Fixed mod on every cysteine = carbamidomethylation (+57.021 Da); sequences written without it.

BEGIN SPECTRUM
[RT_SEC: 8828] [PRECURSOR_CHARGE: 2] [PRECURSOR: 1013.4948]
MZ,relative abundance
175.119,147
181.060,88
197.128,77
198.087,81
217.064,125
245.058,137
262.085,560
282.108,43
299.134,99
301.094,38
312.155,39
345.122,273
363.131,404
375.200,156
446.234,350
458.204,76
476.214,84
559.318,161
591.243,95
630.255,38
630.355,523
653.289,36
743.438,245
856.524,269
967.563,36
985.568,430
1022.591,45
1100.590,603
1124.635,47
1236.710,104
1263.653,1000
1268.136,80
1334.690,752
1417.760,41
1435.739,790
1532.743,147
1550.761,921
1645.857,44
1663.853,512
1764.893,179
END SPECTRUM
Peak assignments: 175.119 y1 +R; 375.200 y3 +AE; 446.234 y4 +A; 559.318 y5 +L; 630.355 y6 +A; 743.438 y7 +I; 856.524 y8 +L; 985.568 y9 +E; 1100.590 y10 +D; 1263.653 y11 +Y; 1334.690 y12 +A; 1435.739 y13 +T; 1550.761 y14 +D; 1663.853 y15 +L; 1764.893 y16 +T; 262.085 b2 +M[Oxidation]N; 363.131 b3 +T; 476.214 b4 +L; 591.243 b5 +D; 967.563 y9-H2O; 1532.743 y14-H2O; 198.087 b2-CH4SO; 245.058 b2-NH3; 299.134 b3-CH4SO; 345.122 b3-H2O; 458.204 b4-H2O
Best candidate: M[Oxidation]NTLDTAYDELIALAAER
Probability: 0.99
Formula: C86H140N22O32S; Mass error: +1.3 ppm; Share of listed intensity explained: 91%; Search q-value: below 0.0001; Protein's organism: Mytilus edulis; Observed mass: 2024.975 Da

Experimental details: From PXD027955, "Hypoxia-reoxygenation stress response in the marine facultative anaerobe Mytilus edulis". The sample material stems from Mytilus edulis. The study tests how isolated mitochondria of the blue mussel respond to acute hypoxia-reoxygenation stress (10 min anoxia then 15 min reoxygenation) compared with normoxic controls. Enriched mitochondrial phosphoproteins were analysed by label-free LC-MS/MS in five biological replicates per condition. The protease here was trypsin. Spectra were acquired on Q Exactive.